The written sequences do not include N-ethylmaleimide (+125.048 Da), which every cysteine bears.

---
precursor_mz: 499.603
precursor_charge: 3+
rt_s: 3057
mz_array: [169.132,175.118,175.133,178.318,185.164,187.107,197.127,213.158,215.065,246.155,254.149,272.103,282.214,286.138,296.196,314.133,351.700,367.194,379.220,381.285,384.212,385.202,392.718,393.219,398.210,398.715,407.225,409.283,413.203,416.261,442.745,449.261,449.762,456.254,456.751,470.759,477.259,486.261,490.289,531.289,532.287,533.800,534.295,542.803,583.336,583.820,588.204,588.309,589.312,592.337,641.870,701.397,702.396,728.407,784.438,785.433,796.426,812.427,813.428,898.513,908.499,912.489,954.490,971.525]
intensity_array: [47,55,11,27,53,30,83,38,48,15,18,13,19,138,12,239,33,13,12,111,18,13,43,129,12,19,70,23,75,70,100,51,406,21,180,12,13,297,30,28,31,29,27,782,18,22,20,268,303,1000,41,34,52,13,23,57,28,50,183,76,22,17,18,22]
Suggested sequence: (+42.01)-GDVVISAPTFHRR [confident, 99%]
Modifications: acetylation on the N-terminus | Calculated monoisotopic mass: 1495.7896 Da | Share of listed intensity explained: 54% | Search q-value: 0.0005 | Neutral mass: 1495.787 Da
Interpreted peaks:
175.118	y1+
407.225	y6++
442.745	y7++
486.261	y8++
542.803	y9++
592.337	y10++
641.870	y11++
215.065	b2+
314.133	b3+
413.203	b4+
796.426	y6-NH3+
398.715	y6-NH3++
954.490	y8-NH3+
477.259	y8-H2O++
533.800	y9-H2O++
534.295	y9-NH3++
583.336	y10-H2O++
583.820	y10-NH3++
286.138	a3+
185.164	internal VI-CO
213.158	internal VI

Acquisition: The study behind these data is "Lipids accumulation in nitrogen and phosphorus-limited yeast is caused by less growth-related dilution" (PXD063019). Organisms in this study: Yarrowia lipolytica and Rhodotorula toruloides. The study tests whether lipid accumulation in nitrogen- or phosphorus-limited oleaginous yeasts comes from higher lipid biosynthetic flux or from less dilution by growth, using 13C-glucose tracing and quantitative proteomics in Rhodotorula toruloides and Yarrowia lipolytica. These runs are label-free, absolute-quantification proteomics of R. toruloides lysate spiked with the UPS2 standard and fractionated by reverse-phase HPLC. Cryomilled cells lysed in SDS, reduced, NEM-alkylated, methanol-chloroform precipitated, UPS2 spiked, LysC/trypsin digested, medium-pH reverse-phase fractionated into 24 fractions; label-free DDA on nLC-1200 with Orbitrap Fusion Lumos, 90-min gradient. The protease used was trypsin. Fragmentation type: HCD.